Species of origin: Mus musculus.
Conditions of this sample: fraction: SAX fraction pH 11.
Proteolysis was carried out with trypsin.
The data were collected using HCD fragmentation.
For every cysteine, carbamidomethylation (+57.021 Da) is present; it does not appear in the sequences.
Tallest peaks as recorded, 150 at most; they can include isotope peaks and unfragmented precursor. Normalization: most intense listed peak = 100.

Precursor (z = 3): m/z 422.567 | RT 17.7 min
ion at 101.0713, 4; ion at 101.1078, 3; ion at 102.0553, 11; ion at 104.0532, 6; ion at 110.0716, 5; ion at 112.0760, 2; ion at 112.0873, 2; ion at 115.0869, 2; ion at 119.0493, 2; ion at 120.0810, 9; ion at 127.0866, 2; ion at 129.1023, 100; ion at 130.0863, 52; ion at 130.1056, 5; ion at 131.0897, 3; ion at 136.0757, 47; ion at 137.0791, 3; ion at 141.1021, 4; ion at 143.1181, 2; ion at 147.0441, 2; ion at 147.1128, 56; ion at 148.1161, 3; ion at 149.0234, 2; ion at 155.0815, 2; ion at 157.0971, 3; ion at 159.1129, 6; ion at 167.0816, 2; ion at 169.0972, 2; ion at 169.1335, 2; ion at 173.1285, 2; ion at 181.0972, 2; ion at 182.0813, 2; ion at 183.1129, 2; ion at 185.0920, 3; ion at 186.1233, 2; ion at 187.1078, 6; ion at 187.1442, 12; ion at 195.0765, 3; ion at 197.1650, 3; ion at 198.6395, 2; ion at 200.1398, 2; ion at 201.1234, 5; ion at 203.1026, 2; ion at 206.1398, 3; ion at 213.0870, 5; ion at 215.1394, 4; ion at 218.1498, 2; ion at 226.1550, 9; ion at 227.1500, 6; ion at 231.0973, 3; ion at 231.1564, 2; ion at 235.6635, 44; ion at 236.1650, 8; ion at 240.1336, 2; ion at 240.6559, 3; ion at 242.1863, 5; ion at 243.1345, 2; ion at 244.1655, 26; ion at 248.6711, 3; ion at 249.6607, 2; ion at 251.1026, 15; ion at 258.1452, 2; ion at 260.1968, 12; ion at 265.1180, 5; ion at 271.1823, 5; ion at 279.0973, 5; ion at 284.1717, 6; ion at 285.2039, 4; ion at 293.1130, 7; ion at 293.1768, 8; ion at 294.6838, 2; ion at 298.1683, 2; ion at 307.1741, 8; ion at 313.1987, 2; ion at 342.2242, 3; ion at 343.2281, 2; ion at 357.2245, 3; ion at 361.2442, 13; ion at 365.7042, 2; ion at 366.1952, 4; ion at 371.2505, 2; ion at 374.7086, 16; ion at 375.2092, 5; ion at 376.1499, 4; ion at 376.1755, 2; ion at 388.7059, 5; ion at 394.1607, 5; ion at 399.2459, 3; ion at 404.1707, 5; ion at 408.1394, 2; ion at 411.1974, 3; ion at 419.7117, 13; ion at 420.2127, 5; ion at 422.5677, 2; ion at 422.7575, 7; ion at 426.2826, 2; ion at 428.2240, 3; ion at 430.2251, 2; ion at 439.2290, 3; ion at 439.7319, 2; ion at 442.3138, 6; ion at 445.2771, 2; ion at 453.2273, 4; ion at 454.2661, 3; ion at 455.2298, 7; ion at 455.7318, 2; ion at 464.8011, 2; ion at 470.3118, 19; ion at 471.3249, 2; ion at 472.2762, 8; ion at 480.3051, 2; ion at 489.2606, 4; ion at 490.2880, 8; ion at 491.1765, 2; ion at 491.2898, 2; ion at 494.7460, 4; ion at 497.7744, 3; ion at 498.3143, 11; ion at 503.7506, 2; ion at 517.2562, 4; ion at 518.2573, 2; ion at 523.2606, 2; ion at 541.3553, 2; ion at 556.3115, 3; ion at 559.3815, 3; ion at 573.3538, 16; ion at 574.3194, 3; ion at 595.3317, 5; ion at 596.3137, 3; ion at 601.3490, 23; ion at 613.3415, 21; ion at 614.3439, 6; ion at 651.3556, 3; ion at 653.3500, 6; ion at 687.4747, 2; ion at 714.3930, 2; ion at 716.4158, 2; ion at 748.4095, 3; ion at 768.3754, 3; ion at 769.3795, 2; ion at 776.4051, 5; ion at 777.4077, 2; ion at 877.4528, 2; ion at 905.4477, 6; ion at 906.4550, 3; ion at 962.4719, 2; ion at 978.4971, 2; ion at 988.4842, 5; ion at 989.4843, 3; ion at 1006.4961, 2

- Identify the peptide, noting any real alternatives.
  GKRGVDYETLK (almost certain)

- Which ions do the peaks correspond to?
  101.1078 (K immonium), 102.0553 (E immonium), 112.0873 (R-NH3 immonium), 129.1023 (y1-H2O+), 130.0863 (y1-NH3+), 130.1056 (y1-H2O+ M+1), 131.0897 (y1-NH3+ M+1), 136.0757 (Y immonium), 137.0791 (Y immonium M+1), 147.1128 (y1+), 148.1161 (y1+ M+1), 169.0972 (b2-NH3+), 186.1233 (b2+), 240.6559 (b5-H2O++), 242.1863 (y2-H2O+), 249.6607 (b5++), 260.1968 (y2+), 298.1683 (b6-H2O++), 307.1741 (b6++), 313.1987 (int. RGV), 342.2242 (b3+), 361.2442 (y3+), 371.2505 (a4+), 376.1499 (int. YET-H2O), 376.1755 (y6-NH3++), 388.7059 (b7++), 394.1607 (int. YET), 399.2459 (b4+), 408.1394 (int. DYE), 422.5677 (parent+++), 428.2240 (int. RGVD), 453.2273 (b8++), 472.2762 (y4-H2O+), 480.3051 (b5-H2O+), 490.2880 (y4+), 491.2898 (y4+ M+1), 494.7460 (b9-H2O++), 498.3143 (b5+), 503.7506 (b9++), 595.3317 (b6-H2O+), 596.3137 (b6-NH3+), 613.3415 (b6+), 614.3439 (b6+ M+1), 653.3500 (y5+), 748.4095 (a7+), 768.3754 (y6+), 769.3795 (y6+ M+1), 776.4051 (b7+), 777.4077 (b7+ M+1), 877.4528 (a8+), 905.4477 (b8+), 906.4550 (b8+ M+1), 978.4971 (a9+), 988.4842 (b9-H2O+), 989.4843 (b9-H2O+ M+1), 1006.4961 (b9+)

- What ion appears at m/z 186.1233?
  The ion observed at m/z 186.1233 is b2+. It represents the first 2 residues (GK), charge 1+.

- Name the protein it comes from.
  All-trans-retinol 13,14-reductase (Retsat, Q64FW2), residues 479 to 489.